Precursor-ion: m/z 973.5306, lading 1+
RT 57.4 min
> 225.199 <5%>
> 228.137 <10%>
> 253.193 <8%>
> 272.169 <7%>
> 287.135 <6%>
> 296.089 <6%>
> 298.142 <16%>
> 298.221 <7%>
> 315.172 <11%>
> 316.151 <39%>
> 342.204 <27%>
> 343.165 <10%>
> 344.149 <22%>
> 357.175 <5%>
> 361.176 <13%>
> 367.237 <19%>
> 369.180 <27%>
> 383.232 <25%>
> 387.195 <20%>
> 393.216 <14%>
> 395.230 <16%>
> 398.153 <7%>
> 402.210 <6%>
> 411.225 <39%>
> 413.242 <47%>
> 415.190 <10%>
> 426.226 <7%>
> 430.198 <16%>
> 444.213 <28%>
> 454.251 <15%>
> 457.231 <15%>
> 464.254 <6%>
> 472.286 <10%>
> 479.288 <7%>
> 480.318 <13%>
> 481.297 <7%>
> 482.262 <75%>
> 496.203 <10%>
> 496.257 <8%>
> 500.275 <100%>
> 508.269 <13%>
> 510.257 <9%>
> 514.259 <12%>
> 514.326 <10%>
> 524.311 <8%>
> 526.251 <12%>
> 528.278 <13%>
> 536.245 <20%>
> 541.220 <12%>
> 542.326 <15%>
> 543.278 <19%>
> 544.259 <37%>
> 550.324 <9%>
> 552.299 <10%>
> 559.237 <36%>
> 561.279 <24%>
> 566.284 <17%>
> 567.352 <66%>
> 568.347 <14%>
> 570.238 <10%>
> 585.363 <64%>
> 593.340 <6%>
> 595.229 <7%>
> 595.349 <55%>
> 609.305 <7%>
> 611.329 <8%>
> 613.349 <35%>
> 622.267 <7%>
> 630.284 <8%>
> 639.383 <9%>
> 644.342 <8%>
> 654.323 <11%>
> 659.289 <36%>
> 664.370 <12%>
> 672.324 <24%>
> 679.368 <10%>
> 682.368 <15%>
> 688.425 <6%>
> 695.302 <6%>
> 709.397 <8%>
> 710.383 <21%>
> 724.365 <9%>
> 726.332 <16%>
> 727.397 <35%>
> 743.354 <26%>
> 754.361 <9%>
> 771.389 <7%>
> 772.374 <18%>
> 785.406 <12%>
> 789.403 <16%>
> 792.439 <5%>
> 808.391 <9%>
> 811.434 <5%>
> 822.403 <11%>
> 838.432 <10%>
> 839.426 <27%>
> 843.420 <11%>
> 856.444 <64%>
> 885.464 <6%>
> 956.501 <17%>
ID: ALLDSLNEV - 99%
Modifications: none
Chemical formula: C42H72N10O16
Error: +10.8 ppm
Bonds covered: 7 of 8
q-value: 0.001
Assignments:
| m/z | ion |
|---|---|
| 298.142 | internal-LDS-H2O |
| 298.221 | b3 |
| 315.172 | internal-SLN |
| 316.151 | internal-LDS |
| 342.204 | internal-LLD |
| 343.165 | y3-H2O |
| 357.175 | internal-LNE |
| 361.176 | y3 |
| 395.230 | b4-H2O |
| 413.242 | b4 |
| 430.198 | internal-DSLN |
| 444.213 | internal-SLNE |
| 457.231 | y4-NH3 |
| 472.286 | a5 |
| 482.262 | b5-H2O |
| 500.275 | b5 |
| 543.278 | y5-H2O |
| 544.259 | y5-NH3 |
| 561.279 | y5 |
| 585.363 | a6 |
| 595.349 | b6-H2O |
| 613.349 | b6 |
| 659.289 | y6-NH3 |
| 709.397 | b7-H2O |
| 710.383 | b7-NH3 |
| 727.397 | b7 |
| 771.389 | y7-H2O |
| 772.374 | y7-NH3 |
| 789.403 | y7 |
| 838.432 | b8-H2O |
| 839.426 | b8-NH3 |
| 856.444 | b8 |
| 885.464 | y8-NH3 |
| 956.501 | prec-NH3 |

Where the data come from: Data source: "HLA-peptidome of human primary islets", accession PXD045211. Sample: Homo sapiens. Recorded for this sample: material: pancreatic islets; clinical group: non-diabetic donor; treatment: none (untreated); extract: HLA class I-bound peptides (W6/32 immunoprecipitation). The analysis was done without digesting the sample with a protease. MS used: timsTOF SCP.